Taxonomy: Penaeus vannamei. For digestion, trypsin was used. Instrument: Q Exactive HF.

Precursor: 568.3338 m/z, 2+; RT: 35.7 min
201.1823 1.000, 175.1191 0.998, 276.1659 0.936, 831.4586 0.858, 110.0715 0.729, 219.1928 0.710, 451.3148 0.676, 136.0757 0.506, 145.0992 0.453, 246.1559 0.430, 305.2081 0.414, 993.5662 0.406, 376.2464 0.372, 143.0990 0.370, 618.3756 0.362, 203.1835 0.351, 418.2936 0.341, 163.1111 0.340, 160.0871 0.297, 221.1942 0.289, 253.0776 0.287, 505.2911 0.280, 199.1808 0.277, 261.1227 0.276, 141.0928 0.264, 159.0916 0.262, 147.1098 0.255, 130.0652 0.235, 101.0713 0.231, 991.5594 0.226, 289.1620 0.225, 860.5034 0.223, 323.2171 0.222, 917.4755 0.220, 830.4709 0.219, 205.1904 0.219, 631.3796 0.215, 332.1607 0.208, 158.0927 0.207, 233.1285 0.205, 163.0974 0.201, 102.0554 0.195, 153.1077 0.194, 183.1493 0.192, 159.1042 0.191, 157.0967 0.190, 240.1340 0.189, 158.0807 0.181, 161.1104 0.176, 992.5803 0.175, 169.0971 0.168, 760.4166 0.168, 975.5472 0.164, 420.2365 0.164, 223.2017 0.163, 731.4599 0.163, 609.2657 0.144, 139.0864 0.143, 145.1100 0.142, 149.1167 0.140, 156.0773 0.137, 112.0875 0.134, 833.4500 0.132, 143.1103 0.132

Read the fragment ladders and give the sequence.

The precursor ion (m/z 568.3338, charge 2+) has a neutral mass of 1134.653 Da.

In the y series, reading runs from the C-terminus and begins at water plus a proton (19.018):
y1 175.1191: +156.1013 = R
y2 276.1659: +101.0468 = T
y 631.3796: +355.2137 = an unassigned stretch
y 760.4166: +129.0370 = E
Whole peptide (MH+) minus the last y ion: 375.24 = A with the terminal +304.21

b ions in order from the N-terminus, measured from a proton (1.007):
b1 376.2464: +375.2391 = A with the terminal +304.21
b2 505.2911: +129.0447 = E
b3 618.3756: +113.0845 = L/I
b4 731.4599: +113.0843 = L/I
b5 860.5034: +129.0435 = E
(MH+ - H2O) less the final b ion: 257.15 = tentatively R + T, order unknown

Match: [+304.2054]-AELLETR, calculated mass 1134.655 Da. These steps cannot tell L from I.

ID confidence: 98%
Interpreted peaks:
175.1191	y1
276.1659	y2
376.2464	b1
618.3756	b3
505.2911	b2
860.5034	b5
631.3796	y5
158.0927	y1-NH3
102.0554	imm(E)
760.4166	y6
731.4599	b4
112.0875	imm(R-NH3)